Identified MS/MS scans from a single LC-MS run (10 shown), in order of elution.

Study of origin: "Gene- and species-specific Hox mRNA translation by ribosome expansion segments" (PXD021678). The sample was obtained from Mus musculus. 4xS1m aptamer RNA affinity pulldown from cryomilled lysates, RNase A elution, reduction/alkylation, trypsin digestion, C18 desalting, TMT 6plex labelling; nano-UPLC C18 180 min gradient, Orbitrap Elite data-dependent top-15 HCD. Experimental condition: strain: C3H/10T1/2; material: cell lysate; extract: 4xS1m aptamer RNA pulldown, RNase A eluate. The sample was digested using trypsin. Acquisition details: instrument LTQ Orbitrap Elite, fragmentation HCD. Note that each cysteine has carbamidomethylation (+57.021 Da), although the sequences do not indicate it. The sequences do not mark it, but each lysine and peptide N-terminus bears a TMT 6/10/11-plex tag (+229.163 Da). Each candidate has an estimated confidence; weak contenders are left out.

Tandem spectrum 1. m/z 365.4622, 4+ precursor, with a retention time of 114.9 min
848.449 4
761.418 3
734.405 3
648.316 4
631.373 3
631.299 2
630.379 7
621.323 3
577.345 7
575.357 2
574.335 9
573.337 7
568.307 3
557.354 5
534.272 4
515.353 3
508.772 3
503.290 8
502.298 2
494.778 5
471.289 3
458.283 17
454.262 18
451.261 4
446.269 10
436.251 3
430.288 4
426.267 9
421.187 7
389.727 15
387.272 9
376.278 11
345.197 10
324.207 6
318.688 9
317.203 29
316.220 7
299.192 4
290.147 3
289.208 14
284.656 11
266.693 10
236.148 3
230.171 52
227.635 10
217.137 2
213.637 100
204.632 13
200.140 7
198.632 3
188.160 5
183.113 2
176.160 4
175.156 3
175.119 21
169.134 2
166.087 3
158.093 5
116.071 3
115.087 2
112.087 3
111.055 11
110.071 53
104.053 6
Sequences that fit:
1. SHNLMDRK: 99%
PTMs: only the fixed ones
Precursor mass error: +1.3 ppm
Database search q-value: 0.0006
Fragment assignments:
- 104.053: imm. M
- 110.071: imm. H
- 112.087: imm. R-NH3
- 227.635: b2^2
- 230.171: intact tag
- 266.693: y2^2
- 284.656: b3^2
- 289.208: a1
- 317.203: b1
- 324.207: y3^2
- 376.278: y1
- 389.727: y4^2
- 426.267: a2
- 436.251: b2-H2O
- 446.269: y5^2
- 454.262: b2
- 494.778: y6-NH3^2
- 503.290: y6^2
- 515.353: y2-NH3
- 568.307: b3
- 630.379: y3-NH3
- 761.418: y4-NH3

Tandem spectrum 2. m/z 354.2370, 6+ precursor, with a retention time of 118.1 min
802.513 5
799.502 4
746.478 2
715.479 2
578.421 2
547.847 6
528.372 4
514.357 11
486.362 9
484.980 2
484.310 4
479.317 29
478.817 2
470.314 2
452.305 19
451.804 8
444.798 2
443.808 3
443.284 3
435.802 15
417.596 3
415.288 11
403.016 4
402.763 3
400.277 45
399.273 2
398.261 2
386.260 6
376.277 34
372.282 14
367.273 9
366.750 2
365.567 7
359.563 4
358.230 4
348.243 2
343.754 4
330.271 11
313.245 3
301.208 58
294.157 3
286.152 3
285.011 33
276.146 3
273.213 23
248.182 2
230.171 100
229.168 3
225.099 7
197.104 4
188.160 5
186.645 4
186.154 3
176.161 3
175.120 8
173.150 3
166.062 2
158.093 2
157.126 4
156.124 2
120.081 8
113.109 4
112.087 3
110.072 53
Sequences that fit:
1. AVLKGVHSHKK: 99%
PTMs: only the fixed ones
Precursor mass error: +0.9 ppm
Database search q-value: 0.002
Fragment assignments:
- 110.072: imm. H
- 197.104: int(HS-CO)
- 225.099: int(HS)
- 230.171: intact tag
- 273.213: a1
- 294.157: int(GVH)
- 301.208: b1
- 365.567: y5^3
- 367.273: y2^2
- 372.282: a2
- 376.277: y1
- 400.277: b2
- 415.288: int(KG)
- 435.802: y3^2
- 470.314: y4-H2O^2
- 479.317: y4^2
- 514.357: int(KGV)
- 528.372: int(LKG)
- 547.847: y5^2

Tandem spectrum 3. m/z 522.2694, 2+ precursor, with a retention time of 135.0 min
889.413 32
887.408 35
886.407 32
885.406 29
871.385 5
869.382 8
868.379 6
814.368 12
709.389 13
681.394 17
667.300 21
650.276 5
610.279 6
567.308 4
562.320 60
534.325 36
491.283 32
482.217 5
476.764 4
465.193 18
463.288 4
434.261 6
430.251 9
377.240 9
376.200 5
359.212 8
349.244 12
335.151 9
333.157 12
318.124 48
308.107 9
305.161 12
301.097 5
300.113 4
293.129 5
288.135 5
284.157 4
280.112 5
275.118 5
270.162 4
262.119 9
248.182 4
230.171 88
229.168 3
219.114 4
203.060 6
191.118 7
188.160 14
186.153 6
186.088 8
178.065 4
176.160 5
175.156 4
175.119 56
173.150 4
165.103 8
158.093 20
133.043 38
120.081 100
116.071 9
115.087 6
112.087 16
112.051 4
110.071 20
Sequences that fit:
1. FGGAFCR: 99%
PTMs: only the fixed ones
Precursor mass error: +2.0 ppm
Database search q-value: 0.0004
Fragment assignments:
- 112.087: imm. R-NH3
- 120.081: imm. F
- 133.043: imm. C(cam)
- 158.093: y1-NH3
- 175.119: y1
- 186.088: int(GGA)
- 191.118: int(AF-CO)
- 219.114: int(AF)
- 230.171: intact tag
- 280.112: int(FC-CO)
- 308.107: int(FC)
- 318.124: y2-NH3
- 333.157: int(GGAF)
- 335.151: y2
- 349.244: a1
- 377.240: b1
- 434.261: b2
- 463.288: a3
- 465.193: y3-NH3
- 482.217: y3
- 491.283: b3
- 534.325: a4
- 562.320: b4
- 610.279: y5
- 650.276: y6-NH3
- 667.300: y6
- 681.394: a5
- 709.389: b5

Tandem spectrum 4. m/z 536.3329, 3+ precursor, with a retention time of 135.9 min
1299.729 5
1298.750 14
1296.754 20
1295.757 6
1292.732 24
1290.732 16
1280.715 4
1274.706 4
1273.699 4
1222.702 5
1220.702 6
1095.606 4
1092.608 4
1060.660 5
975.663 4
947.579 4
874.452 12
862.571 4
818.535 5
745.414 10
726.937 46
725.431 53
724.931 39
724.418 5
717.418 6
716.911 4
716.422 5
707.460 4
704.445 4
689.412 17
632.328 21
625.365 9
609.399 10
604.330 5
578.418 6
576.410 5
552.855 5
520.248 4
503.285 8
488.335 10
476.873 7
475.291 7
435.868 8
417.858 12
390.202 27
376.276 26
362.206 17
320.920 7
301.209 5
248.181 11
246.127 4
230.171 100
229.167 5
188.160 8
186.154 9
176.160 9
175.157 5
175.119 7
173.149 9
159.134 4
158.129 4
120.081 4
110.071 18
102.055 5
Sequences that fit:
1. CIELEKK: 99%
PTMs: only the fixed ones
Precursor mass error: +2.3 ppm
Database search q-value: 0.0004
Fragment assignments:
- 102.055: imm. E
- 230.171: intact tag
- 362.206: a1
- 376.276: y1
- 390.202: b1
- 475.291: a2
- 488.335: y4^2
- 503.285: b2
- 552.855: y5^2
- 604.330: a3
- 609.399: y6^2
- 632.328: b3
- 717.418: a4
- 745.414: b4
- 862.571: y3
- 874.452: b5
- 975.663: y4

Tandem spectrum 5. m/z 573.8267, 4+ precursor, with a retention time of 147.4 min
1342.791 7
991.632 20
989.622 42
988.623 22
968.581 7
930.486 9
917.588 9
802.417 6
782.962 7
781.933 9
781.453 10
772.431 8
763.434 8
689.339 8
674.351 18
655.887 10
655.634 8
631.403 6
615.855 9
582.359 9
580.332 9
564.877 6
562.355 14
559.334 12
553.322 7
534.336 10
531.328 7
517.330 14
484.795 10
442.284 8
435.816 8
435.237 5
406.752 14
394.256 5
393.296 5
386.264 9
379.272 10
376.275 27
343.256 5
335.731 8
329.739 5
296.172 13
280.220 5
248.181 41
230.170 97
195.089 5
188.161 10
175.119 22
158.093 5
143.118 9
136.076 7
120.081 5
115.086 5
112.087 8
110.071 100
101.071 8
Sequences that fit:
1. ITDDQQESLNKWK: 90%
PTMs: only the fixed ones
Precursor mass error: +2.0 ppm
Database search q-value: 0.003
Fragment assignments:
- 101.071: imm. Q
- 230.170: intact tag
- 343.256: b1
- 376.275: y1
- 517.330: y4^2
- 531.328: a3
- 559.334: b3
- 562.355: y2
- 674.351: b4
- 802.417: b5
- 930.486: b6

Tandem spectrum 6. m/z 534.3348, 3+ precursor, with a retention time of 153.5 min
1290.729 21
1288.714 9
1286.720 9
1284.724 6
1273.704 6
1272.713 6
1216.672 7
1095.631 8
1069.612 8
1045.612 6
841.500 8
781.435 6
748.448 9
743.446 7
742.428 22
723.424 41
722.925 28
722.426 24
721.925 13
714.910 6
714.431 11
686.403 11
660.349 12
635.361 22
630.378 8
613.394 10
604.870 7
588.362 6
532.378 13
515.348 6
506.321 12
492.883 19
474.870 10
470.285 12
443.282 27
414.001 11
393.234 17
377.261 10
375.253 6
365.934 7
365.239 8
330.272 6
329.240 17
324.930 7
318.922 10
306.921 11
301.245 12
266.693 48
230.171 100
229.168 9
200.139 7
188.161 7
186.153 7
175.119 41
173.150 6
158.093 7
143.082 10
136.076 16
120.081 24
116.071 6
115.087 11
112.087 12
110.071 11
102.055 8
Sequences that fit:
1. VNIGEVLDKR: 90%
PTMs: only the fixed ones
Precursor mass error: +7.0 ppm
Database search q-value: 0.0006
Fragment assignments:
- 102.055: imm. E
- 112.087: imm. R-NH3
- 158.093: y1-NH3
- 175.119: y1
- 230.171: intact tag
- 266.693: y2^2
- 301.245: a1
- 329.240: b1
- 443.282: b2
- 515.348: y2-NH3
- 532.378: y2
- 613.394: b4
- 630.378: y3-NH3
- 714.431: a5
- 742.428: b5
- 841.500: b6
- 1069.612: b8

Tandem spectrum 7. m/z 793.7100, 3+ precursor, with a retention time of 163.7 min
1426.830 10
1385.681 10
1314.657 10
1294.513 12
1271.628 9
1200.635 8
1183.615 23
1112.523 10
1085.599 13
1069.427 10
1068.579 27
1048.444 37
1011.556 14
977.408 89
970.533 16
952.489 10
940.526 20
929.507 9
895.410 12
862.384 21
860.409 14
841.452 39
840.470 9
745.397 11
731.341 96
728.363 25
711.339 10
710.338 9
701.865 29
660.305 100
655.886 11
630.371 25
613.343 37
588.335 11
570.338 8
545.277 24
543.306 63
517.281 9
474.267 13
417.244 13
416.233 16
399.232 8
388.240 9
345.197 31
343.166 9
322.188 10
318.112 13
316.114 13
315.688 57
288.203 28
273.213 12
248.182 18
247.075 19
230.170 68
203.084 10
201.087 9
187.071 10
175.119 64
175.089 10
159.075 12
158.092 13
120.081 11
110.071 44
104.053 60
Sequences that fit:
1. DAEDAMDAMDGAVLDGRELR: 99%
PTMs: only the fixed ones
Precursor mass error: +1.5 ppm
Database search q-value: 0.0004
Fragment assignments:
- 104.053: imm. M
- 158.092: y1-NH3
- 159.075: int(DA-CO)
- 175.089: int(AM-CO)
- 175.119: y1
- 187.071: int(DA)
- 201.087: int(AE)
- 203.084: int(AM)
- 230.170: intact tag
- 247.075: int(MD)
- 288.203: y2
- 315.688: y5^2
- 316.114: int(AED)
- 318.112: int(DAM)
- 345.197: b1
- 388.240: a2
- 399.232: y3-H2O
- 416.233: b2
- 417.244: y3
- 517.281: a3
- 543.306: y10^2
- 545.277: b3
- 613.343: y5-NH3
- 630.371: y5
- 660.305: b4
- 701.865: y13^2
- 728.363: y6-NH3
- 731.341: b5
- 745.397: y6
- 840.470: y7-H2O
- 841.452: y7-NH3
- 860.409: y16^2
- 862.384: b6
- 940.526: y8-NH3
- 977.408: b7
- 1011.556: y9-NH3
- 1048.444: b8
- 1068.579: y10-NH3
- 1085.599: y10
- 1183.615: y11-NH3
- 1200.635: y11
- 1294.513: b10
- 1314.657: y12-NH3
- 1385.681: y13-NH3

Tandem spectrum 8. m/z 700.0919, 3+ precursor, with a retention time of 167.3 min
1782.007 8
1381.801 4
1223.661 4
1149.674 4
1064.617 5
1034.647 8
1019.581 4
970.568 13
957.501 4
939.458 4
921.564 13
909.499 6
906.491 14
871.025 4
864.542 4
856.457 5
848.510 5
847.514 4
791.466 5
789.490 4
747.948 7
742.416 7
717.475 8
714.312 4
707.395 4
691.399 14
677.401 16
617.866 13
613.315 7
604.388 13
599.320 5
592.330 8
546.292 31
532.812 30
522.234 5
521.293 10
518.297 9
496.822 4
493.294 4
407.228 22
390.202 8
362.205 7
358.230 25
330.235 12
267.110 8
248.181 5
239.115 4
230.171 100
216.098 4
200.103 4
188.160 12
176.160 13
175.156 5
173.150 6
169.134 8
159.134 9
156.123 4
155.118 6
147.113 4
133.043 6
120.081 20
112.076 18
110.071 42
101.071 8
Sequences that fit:
1. QYAKDIGFIKLD: 99%
PTMs: only the fixed ones
Precursor mass error: +4.6 ppm
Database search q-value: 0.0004
Fragment assignments:
- 101.071: imm. Q
- 120.081: imm. F
- 230.171: intact tag
- 330.235: a1
- 358.230: b1
- 493.294: a2
- 521.293: b2
- 532.812: b5^2
- 592.330: b3
- 604.388: y3
- 617.866: b7^2
- 691.399: b8^2
- 707.395: int(YAKD)
- 717.475: y4
- 747.948: b9^2
- 789.490: y10^2
- 847.514: y5-NH3
- 864.542: y5
- 871.025: y11^2
- 921.564: y6
- 1034.647: y7
- 1064.617: b5
- 1149.674: y8
- 1381.801: b8

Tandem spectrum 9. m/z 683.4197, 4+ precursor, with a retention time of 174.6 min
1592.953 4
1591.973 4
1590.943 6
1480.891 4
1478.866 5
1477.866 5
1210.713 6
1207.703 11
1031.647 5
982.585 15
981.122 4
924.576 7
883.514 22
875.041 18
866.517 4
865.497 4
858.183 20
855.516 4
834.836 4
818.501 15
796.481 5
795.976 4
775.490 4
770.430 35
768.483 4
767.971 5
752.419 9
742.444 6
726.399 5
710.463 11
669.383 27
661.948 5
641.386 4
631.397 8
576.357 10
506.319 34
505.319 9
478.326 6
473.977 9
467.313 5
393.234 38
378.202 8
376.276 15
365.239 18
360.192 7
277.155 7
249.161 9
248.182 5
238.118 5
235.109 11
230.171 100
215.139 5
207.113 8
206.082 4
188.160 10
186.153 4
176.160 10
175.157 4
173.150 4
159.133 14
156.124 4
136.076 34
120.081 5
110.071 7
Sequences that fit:
1. YLYTLVITDKEKAEK: 99%
PTMs: only the fixed ones
Precursor mass error: +3.9 ppm
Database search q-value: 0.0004
Fragment assignments:
- 136.076: imm. Y
- 215.139: int(TL)
- 230.171: intact tag
- 249.161: int(LY-CO)
- 277.155: int(LY)
- 360.192: int(LYT-H2O)
- 365.239: a1
- 376.276: y1
- 378.202: int(LYT)
- 393.234: b1
- 467.313: y4^2
- 473.977: y6^3
- 478.326: a2
- 505.319: y2
- 506.319: b2
- 576.357: y3
- 641.386: a3
- 669.383: b3
- 710.463: y6^2
- 752.419: b4-H2O
- 767.971: y7^2
- 770.430: b4
- 818.501: y8^2
- 855.516: a5
- 865.497: b5-H2O
- 875.041: y9^2
- 883.514: b5
- 924.576: y10^2
- 981.122: y11^2
- 982.585: b6
- 1031.647: y12^2

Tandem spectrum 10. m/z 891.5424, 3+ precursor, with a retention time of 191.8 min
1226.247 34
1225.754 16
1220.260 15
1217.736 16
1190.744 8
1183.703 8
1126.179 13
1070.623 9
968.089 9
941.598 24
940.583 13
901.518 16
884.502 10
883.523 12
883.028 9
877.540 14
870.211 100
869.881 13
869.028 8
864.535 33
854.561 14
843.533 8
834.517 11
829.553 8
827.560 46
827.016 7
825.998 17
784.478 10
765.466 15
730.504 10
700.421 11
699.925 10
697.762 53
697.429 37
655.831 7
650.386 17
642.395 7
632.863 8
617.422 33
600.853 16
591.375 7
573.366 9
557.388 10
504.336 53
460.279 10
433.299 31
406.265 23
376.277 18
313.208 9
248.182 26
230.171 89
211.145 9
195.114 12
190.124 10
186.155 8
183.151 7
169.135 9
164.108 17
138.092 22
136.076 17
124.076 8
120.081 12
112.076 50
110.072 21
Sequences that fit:
1. M[Oxidation]FLRGDSVIVVLRNPLIAGK: 90%
PTMs: oxidation on M1
Precursor mass error: +2.9 ppm
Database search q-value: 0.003
Fragment assignments:
- 120.081: imm. F
- 230.171: intact tag
- 376.277: y1
- 433.299: y2
- 460.279: b2-CH4SO
- 504.336: y3
- 617.422: y4
- 730.504: y5
- 827.560: y6
- 854.561: y14^2
- 870.211: precursor-CH4SO^3
- 901.518: b6-CH4SO
- 940.583: y16^2
- 941.598: y7